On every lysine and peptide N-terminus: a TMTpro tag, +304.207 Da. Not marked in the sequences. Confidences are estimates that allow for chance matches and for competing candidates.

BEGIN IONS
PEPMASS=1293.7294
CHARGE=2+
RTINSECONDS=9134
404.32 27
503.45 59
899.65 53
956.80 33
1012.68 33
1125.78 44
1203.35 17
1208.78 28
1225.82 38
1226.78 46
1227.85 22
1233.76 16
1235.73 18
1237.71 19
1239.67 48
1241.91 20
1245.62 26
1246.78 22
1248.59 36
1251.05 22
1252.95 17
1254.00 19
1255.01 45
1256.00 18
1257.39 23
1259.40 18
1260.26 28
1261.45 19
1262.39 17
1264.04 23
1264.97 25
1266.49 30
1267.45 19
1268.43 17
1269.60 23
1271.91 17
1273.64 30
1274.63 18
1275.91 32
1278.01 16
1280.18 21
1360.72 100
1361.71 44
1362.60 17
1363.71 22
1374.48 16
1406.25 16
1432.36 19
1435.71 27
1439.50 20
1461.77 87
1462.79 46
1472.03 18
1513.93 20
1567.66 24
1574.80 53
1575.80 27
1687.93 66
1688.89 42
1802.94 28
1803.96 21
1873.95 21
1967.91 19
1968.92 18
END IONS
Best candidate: VVPLADIITPNQFEAELLSGR [0.90]
PTMs: only the fixed ones; Calculated monoisotopic mass: 2585.4389 Da; Precursor mass error: +2.0 ppm; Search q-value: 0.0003; Protein match: Pyridoxal kinase (PDXK, O00764); Position in protein: 140-160; Observed mass: 2585.444 Da; Residues whose order the peaks leave open: P3-L4, P10-R21
Labelled peaks: 404.32 b1; 503.45 b2; 899.65 b6; 1012.68 b7; 1125.78 b8; 1208.78 b9-H2O; 1226.78 b9; 1227.85 b9 iso1; 1245.62 y11-H2O; 1246.78 y11-H2O iso1; 1360.72 y12; 1361.71 y12 iso1; 1461.77 y13; 1462.79 y13 iso1; 1574.80 y14; 1575.80 y14 iso1; 1687.93 y15; 1688.89 y15 iso1; 1802.94 y16; 1803.96 y16 iso1; 1873.95 y17

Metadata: Organism(s): Homo sapiens. The proteins underwent trypsin digestion. Peptides were fragmented with CID and the spectra were recorded on Orbitrap Fusion Lumos. Expect fragment mass errors of up to 0.5 m/z.